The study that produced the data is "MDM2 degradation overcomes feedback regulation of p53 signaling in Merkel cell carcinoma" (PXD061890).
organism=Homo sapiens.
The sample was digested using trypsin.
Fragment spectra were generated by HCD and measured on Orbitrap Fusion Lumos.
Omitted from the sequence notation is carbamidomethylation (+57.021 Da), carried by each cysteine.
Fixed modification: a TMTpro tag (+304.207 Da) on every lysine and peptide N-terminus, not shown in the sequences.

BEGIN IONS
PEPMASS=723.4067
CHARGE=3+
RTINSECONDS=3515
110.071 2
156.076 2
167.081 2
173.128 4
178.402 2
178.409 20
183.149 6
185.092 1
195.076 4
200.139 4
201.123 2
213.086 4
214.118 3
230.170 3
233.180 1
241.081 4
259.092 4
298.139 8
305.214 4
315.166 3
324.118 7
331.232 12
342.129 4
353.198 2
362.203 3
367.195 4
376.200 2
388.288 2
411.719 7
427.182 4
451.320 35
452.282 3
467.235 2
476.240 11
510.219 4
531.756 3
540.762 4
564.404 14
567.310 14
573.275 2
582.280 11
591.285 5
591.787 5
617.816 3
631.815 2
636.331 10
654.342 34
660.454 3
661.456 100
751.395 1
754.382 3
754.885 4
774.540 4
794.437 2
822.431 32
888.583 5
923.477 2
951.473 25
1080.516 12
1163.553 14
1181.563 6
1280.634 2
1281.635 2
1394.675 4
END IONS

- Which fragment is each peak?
  167.081 (int. SP-H2O), 173.128 (int. TV-CO), 185.092 (int. SP), 201.123 (int. TV), 214.118 (int. VN), 241.081 (int. EE-H2O), 259.092 (int. EE), 298.139 (int. PAE), 305.214 (cleaved tag), 315.166 (int. TVN), 331.232 (y3++), 427.182 (int. PAEE), 451.320 (y1), 452.282 (b1), 564.404 (y2), 567.310 (b2), 636.331 (b3-H2O), 654.342 (b3), 661.456 (y3), 751.395 (b4), 774.540 (y4), 794.437 (a5), 822.431 (b5), 888.583 (y5), 923.477 (a6), 951.473 (b6), 1080.516 (b7), 1163.553 (b8-H2O), 1181.563 (b8), 1280.634 (b9), 1281.635 (b9 M+1), 1394.675 (b10)

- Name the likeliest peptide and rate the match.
  FDSPAEETVNIPLK (almost certain, 99%)

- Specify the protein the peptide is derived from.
  AT-rich interactive domain-containing protein 4A (ARID4A, P29374), residues 930 to 943.

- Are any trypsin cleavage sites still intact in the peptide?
  The peptide contains none.